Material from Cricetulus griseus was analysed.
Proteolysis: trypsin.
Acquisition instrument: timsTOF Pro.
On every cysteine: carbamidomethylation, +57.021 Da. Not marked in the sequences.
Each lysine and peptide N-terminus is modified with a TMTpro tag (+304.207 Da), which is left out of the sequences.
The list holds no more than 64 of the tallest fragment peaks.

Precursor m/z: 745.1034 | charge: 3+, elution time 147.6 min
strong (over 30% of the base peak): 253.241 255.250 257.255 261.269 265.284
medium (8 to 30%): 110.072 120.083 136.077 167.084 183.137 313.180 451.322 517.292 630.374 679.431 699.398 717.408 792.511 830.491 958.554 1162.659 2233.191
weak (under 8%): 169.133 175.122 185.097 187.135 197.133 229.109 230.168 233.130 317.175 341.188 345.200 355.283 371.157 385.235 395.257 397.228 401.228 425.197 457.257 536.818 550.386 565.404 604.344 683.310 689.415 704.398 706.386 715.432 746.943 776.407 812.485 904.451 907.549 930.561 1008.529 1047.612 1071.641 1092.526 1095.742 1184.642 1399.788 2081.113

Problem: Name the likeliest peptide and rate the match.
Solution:
1. PDLSIQLPSADLEVK | high, 99%

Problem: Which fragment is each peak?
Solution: 371.157 int(PSAD), 451.322 y(1)+, 517.292 b(2)+, 550.386 y(2)+, 630.374 b(3)+, 679.431 y(3)+, 689.415 a(4)+, 699.398 b(4)-H2O+, 717.408 b(4)+, 792.511 y(4)+, 812.485 b(5)-H2O+, 830.491 b(5)+, 907.549 y(5)+, 930.561 a(6)+, 958.554 b(6)+, 1047.612 y(7)-H2O+, 1071.641 b(7)+, 1162.659 y(8)+

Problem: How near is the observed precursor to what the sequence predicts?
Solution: The expected m/z is 745.1027, making the error +1.0 ppm.